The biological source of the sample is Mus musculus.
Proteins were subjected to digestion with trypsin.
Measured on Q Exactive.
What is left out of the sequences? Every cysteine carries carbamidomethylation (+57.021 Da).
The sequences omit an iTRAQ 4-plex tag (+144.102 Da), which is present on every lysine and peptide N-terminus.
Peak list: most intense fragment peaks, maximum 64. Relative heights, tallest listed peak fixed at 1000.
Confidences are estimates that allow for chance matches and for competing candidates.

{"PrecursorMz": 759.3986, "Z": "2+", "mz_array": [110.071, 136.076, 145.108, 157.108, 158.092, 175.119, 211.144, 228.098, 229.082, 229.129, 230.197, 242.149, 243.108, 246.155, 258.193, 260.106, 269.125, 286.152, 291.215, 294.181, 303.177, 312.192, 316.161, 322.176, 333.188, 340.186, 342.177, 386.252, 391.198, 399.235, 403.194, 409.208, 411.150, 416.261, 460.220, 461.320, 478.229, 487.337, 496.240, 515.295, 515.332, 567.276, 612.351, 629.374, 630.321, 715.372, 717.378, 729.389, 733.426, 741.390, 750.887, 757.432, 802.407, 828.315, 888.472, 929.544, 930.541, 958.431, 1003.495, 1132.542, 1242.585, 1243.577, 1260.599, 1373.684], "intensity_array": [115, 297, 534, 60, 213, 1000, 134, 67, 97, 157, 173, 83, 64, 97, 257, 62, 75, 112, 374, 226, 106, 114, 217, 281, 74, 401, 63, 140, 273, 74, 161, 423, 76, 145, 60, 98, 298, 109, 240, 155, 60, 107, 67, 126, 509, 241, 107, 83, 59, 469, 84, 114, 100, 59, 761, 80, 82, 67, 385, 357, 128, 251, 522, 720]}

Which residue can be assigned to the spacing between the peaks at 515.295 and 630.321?
The observed gap, 115.026, agrees with the residue mass of aspartate (D), 115.027.

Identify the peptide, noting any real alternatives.
LQEDMQNVLQR
Chance of being right: 0.99
Competing matches: none

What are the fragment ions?
145.108 → intact tag
157.108 → y(1)-18
158.092 → y(1)-17
175.119 → y(1)
230.197 → a(1)
242.149 → LQ internal
243.108 → QN internal
258.193 → b(1)
260.106 → MQ internal
286.152 → y(2)-17
303.177 → y(2)
342.177 → QNV internal
386.252 → b(2)
399.235 → y(3)-17
416.261 → y(3)
515.295 → b(3)
515.332 → y(4)
612.351 → y(5)-17
629.374 → y(5)
630.321 → b(4)
750.887 → precursor-17^2
757.432 → y(6)
888.472 → y(7)
1003.495 → y(8)
1132.542 → y(9)
1242.585 → y(10)-18
1243.577 → y(10)-17
1260.599 → y(10)

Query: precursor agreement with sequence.
Theoretical m/z 759.3968; mass error +2.4 ppm.